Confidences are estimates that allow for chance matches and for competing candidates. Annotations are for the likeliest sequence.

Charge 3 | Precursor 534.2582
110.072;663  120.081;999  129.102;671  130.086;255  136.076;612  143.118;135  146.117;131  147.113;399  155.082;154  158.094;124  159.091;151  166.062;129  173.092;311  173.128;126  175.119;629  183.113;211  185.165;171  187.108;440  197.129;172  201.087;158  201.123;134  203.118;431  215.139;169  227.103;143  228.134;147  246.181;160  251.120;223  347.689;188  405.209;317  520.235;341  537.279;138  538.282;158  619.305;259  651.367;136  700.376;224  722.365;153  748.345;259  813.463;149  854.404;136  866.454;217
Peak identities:
| m/z | ion |
|---|---|
| 175.119 | y1 |
| 405.209 | y3 |
| 520.235 | y4 |
| 619.305 | y5 |
| 748.345 | y6 |
| 722.365 | b6 |
| 158.094 | y1-NH3 |
| 110.072 | H immonium |
Ranking: {"TPLHC(+71.04)VMEVDTER": "unlikely, 30%"}
Observed mass: 1599.753 Da

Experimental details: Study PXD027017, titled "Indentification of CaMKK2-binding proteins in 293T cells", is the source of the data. organism=Homo sapiens. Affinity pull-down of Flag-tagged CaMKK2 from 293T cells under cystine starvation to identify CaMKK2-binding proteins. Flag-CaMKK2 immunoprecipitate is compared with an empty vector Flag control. Experimental condition: strain: HEK293T; material: cells; genotype: overexpression of Flag-CaMKK2; treatment: pull-down with bait Flag-CaMKK2; extract: anti-Flag immunoprecipitate. Protease: trypsin. Peptides were fragmented with HCD and the spectra were recorded on Q Exactive.